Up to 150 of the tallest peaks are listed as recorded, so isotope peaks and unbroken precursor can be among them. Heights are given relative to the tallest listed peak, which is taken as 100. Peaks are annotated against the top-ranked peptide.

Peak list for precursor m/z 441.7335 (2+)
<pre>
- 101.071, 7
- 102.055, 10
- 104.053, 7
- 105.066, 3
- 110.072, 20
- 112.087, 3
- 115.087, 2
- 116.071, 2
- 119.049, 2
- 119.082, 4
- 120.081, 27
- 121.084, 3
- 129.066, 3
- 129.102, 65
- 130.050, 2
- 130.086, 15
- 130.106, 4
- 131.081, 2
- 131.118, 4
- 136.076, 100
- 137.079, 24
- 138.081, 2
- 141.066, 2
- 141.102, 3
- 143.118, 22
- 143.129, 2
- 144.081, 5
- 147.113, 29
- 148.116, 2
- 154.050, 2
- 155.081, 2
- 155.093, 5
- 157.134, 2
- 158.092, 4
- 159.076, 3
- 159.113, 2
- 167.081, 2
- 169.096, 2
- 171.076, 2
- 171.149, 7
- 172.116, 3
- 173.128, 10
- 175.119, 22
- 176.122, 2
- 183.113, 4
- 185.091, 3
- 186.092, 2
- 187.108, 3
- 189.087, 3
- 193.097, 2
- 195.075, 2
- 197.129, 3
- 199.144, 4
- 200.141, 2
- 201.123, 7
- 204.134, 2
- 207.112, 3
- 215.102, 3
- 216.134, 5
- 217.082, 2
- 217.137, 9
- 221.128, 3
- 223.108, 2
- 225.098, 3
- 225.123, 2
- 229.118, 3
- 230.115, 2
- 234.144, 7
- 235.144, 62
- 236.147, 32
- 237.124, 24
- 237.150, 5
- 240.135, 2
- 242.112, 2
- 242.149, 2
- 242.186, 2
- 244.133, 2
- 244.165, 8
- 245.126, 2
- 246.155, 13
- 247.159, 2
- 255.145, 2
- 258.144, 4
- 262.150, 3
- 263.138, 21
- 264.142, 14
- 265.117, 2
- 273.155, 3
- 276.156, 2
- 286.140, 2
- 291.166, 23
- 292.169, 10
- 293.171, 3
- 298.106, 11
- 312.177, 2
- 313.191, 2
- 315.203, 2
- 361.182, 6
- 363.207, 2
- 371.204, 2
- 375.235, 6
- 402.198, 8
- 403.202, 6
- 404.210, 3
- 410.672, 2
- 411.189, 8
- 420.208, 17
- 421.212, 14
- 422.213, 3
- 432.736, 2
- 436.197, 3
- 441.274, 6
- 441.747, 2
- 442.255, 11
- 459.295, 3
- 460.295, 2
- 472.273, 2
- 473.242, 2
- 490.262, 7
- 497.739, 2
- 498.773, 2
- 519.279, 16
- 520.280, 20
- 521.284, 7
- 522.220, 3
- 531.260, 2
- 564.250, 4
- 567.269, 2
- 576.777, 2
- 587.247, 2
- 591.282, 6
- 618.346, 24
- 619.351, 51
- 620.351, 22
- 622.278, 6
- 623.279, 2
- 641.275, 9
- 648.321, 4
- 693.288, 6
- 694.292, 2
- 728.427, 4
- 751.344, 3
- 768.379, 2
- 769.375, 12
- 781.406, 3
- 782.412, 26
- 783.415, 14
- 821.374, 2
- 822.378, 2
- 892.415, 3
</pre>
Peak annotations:
ion	m/z
y1 +K	147.113
y2 +C(triox)	298.106
y3 +L	411.189
y5 +TE	641.275
y6 +K	769.375
b2 +IK	242.186
b4 +TE	472.273
y1-H2O	129.102
y1-NH3	130.086
y4-H2O	522.220
immonium E	102.055
y1-H2O 13C	130.106
y1 13C	148.116
Proposed sequence: IKTELC(triox)K, tentative

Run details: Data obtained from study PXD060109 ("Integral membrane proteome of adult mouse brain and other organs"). The sample analysed here came from Mus musculus. Experimental condition: genotype: wild type; material: intestine; extract: integral membrane fraction (carbonate-extracted); time: adult. Proteins were proteolysed with trypsin.